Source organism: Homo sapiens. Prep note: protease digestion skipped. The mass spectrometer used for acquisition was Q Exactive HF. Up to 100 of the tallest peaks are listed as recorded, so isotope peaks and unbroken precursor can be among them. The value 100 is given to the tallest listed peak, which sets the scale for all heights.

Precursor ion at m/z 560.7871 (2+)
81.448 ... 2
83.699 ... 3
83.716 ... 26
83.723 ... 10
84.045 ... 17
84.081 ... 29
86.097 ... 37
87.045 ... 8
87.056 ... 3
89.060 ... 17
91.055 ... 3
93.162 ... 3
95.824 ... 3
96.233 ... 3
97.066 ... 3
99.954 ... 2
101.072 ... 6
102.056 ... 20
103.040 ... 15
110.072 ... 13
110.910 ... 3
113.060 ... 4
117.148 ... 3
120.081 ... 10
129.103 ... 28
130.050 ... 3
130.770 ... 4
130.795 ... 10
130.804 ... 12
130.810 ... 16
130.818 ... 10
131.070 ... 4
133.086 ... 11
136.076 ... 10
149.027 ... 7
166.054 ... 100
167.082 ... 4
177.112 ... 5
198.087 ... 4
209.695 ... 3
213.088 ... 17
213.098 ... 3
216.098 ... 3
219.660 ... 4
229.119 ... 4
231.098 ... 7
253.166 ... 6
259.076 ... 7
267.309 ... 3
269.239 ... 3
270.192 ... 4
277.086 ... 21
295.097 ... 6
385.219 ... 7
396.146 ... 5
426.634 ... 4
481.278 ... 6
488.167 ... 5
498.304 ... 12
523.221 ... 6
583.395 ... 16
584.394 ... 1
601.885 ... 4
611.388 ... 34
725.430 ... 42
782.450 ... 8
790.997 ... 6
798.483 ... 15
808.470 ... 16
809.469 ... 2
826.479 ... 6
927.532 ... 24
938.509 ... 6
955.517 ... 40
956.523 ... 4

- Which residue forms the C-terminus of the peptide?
  Methionine (M)

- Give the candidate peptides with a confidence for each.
  LRDLINTEM(ox)
Est. probability: 99%

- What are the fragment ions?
  166.05: y1; 295.10: y2; 396.15: y3; 270.19: b2; 385.22: b3; 498.30: b4; 611.39: b5; 725.43: b6; 826.48: b7; 955.52: b8; 231.10: y2-CH4SO; 277.09: y2-H2O; 253.17: b2-NH3; 481.28: b4-NH3; 808.47: b7-H2O; 583.40: a5; 798.48: a7; 927.53: a8; 198.09: int. NT-H2O; 216.10: int. NT; 229.12: int. DL; 84.05: immonium E-H2O; 86.10: immonium L/I; 87.06: immonium N; 102.06: immonium E; 584.39: a5 iso1; 809.47: b7-H2O iso1; 956.52: b8 iso1

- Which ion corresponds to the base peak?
  m/z 166.054 is y1: the last residue (M), charge 1+.

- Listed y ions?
  y1, y2 and y3.